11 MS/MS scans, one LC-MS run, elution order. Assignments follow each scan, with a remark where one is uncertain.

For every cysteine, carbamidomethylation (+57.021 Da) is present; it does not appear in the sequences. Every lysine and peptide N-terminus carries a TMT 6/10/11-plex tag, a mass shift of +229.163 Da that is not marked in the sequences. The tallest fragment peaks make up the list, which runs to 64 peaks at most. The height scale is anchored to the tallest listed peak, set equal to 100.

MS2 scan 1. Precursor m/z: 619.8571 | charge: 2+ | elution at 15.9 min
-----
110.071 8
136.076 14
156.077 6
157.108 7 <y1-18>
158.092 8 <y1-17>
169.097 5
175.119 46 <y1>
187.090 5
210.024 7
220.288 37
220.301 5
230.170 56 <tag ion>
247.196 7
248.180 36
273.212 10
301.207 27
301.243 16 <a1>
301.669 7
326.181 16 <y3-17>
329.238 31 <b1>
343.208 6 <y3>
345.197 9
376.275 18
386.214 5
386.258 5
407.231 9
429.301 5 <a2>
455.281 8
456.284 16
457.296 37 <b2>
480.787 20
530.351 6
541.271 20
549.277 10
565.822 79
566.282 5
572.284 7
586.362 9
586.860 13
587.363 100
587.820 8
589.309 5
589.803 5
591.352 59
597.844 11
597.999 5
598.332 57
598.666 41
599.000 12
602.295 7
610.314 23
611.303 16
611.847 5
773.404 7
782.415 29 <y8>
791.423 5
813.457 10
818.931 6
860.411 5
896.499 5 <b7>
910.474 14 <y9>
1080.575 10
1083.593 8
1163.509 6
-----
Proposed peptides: {"VQPPSGTPAR": "55%"}
Neutral mass: 1237.700 Da

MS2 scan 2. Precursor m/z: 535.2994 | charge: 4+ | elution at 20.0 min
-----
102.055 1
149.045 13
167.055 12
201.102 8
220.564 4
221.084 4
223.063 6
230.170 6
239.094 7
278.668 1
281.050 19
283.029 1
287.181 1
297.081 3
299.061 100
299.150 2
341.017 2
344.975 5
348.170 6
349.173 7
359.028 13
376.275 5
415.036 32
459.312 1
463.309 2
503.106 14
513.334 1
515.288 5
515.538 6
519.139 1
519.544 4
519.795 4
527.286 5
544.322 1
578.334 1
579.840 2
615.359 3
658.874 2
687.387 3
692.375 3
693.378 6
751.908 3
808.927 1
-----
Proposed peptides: unknown
Neutral mass: 2137.168 Da

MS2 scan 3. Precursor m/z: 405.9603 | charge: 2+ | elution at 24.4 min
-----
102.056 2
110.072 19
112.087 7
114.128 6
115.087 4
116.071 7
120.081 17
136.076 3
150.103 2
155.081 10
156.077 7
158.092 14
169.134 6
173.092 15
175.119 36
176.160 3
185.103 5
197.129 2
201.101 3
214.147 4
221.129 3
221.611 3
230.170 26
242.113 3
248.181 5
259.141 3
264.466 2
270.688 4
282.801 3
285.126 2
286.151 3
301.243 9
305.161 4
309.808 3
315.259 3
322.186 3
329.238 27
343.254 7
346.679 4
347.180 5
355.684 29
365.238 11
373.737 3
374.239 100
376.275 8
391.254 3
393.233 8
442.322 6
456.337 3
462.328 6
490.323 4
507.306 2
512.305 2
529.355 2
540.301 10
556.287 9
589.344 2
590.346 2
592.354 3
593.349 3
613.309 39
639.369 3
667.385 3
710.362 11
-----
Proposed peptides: not identified
Neutral mass: 809.906 Da

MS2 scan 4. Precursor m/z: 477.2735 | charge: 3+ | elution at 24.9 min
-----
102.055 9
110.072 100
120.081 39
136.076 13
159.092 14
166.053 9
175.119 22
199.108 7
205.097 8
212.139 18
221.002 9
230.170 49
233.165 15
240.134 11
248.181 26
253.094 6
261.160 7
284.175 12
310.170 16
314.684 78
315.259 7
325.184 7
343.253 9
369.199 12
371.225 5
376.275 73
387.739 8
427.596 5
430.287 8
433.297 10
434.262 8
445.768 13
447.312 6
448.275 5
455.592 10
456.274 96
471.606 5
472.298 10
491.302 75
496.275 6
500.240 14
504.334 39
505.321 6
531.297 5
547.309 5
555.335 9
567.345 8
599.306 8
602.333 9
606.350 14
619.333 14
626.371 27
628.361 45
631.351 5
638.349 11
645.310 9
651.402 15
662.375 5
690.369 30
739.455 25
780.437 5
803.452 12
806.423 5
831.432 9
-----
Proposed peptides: none found
Neutral mass: 1428.799 Da

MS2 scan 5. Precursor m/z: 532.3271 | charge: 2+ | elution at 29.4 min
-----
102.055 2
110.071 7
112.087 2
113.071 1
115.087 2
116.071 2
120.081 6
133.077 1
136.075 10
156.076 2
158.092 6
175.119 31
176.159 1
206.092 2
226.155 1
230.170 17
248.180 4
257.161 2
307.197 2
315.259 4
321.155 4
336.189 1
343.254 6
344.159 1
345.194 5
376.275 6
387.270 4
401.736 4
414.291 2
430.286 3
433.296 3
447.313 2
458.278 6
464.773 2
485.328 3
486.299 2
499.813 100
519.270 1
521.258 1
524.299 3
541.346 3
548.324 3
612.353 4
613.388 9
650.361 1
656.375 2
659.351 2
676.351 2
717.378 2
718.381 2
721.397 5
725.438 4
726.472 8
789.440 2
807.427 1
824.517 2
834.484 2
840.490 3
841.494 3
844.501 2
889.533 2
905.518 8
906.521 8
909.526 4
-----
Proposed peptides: unknown
Neutral mass: 1062.640 Da

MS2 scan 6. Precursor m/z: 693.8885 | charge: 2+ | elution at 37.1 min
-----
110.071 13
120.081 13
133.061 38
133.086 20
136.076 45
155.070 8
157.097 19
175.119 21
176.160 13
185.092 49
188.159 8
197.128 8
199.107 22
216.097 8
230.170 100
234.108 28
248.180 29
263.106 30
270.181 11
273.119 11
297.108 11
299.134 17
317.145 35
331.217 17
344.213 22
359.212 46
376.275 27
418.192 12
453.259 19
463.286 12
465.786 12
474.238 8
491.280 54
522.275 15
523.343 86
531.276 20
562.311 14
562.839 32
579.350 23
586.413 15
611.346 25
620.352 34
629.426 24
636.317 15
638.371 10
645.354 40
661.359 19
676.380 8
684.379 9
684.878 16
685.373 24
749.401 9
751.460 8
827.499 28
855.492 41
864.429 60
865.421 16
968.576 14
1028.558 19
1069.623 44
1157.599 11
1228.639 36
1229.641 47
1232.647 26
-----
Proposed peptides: unknown
Neutral mass: 1385.762 Da

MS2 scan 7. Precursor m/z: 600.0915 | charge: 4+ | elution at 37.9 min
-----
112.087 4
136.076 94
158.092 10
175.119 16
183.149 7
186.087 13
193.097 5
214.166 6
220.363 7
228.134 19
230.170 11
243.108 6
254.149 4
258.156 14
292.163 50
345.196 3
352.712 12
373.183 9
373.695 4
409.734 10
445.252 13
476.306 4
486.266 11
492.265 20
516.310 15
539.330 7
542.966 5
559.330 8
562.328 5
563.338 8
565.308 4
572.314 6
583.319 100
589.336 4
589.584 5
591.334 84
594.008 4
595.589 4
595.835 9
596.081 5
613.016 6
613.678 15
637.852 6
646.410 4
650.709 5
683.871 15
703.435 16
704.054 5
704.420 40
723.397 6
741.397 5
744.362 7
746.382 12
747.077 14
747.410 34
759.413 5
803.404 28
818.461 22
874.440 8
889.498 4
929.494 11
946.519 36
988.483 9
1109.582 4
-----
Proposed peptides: no reliable match
Neutral mass: 2396.337 Da

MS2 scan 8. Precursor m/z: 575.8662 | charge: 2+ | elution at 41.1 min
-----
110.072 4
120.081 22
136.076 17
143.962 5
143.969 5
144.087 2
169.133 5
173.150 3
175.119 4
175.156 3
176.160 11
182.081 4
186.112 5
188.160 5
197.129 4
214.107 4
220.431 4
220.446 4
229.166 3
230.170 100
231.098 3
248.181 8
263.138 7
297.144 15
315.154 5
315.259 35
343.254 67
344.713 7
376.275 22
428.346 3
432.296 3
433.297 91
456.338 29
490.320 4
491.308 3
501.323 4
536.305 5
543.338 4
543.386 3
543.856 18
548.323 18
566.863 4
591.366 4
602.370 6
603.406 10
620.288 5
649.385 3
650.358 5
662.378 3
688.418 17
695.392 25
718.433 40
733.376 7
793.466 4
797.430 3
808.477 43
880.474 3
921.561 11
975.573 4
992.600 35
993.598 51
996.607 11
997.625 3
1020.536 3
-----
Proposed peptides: none found
Neutral mass: 1149.718 Da

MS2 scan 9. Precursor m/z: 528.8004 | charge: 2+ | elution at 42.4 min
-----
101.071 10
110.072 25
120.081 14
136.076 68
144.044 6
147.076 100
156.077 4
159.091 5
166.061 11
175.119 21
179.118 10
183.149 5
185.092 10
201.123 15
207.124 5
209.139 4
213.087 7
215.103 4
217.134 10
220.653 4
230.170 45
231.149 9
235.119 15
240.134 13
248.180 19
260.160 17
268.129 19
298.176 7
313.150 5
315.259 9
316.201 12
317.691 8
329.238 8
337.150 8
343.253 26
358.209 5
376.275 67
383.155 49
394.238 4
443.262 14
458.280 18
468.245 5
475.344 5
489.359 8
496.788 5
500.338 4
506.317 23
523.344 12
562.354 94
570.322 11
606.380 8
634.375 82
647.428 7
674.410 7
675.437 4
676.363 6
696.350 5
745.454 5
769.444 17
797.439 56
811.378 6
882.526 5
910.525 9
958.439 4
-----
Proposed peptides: unidentified
Neutral mass: 1055.586 Da

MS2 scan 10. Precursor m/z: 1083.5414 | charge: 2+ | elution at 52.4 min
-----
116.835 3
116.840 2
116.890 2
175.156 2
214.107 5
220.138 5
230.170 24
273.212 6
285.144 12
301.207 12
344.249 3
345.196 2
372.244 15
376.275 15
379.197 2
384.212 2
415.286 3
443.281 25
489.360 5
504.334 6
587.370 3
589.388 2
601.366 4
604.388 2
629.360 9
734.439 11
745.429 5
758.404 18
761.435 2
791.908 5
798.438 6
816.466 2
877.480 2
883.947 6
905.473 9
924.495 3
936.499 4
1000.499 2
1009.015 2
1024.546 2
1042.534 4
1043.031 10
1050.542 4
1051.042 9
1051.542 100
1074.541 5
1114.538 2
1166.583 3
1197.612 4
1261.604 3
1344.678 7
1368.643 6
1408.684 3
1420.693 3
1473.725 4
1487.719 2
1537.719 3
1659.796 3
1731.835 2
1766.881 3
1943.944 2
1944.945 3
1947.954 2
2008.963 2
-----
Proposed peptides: unassigned
Neutral mass: 2165.068 Da

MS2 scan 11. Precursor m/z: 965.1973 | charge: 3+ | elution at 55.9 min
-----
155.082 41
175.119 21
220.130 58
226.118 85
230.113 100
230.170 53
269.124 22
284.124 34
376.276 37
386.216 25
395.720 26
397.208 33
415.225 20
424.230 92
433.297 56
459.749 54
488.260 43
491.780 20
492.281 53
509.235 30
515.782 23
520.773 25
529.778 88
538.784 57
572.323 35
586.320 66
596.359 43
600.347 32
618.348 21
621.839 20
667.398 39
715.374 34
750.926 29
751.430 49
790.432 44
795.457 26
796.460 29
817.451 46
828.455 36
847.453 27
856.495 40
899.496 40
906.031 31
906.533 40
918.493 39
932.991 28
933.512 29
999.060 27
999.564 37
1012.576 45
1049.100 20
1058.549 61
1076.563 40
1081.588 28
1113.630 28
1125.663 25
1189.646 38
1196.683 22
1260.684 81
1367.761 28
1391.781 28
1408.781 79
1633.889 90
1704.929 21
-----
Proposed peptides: no peptide assigned
Neutral mass: 2892.570 Da

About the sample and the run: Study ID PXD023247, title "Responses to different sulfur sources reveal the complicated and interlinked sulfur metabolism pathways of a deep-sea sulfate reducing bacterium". The analysed material came from Oceanidesulfovibrio marinus. Recorded for this sample: run type: fraction series; strain: CS1; material: cells. Peptides were generated by digestion with trypsin. Instrument and fragmentation method: Q Exactive Plus, HCD.